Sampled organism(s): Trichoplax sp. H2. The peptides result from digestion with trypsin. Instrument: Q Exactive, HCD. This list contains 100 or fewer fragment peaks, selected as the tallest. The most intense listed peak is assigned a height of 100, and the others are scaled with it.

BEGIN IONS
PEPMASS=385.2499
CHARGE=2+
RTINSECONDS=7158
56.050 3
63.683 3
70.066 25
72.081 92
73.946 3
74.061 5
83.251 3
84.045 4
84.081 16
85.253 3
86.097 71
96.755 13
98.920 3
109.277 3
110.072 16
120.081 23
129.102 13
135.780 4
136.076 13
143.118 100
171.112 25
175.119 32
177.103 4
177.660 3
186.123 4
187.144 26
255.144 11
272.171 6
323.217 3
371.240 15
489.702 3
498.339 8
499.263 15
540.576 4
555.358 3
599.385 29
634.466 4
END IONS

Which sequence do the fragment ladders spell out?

The precursor, m/z 385.2499 with charge state 2+, has neutral mass 768.485 Da.

y series, C-terminal residue first, counted from water plus a proton (19.018):
y1 175.119: +156.101 = R
y2 272.171: +97.052 = P
y4 498.339: +226.168 = perhaps L/I + L/I
y5 599.385: +101.046 = T
MH+ - last y ion: 170.11 = a mass that would fit A + V, or G + L/I

These steps get as far as [gap 170.11]T[gap 226.168]PR, leaving the gaps open.

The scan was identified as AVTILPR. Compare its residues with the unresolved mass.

Gap 170.11 -> AV (170.106)
Gap 226.168 -> IL (226.168)
Its calculated mass is 768.486 Da, and the precursor gives 768.485.

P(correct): 98%
Identified fragments: [(70.066, "imm. P"), (72.081, "imm. V"), (74.061, "imm. T"), (86.097, "imm. L/I"), (143.118, "a2"), (171.112, "b2"), (175.119, "y1"), (255.144, "y2-NH3"), (272.171, "y2"), (498.339, "y4"), (599.385, "y5")]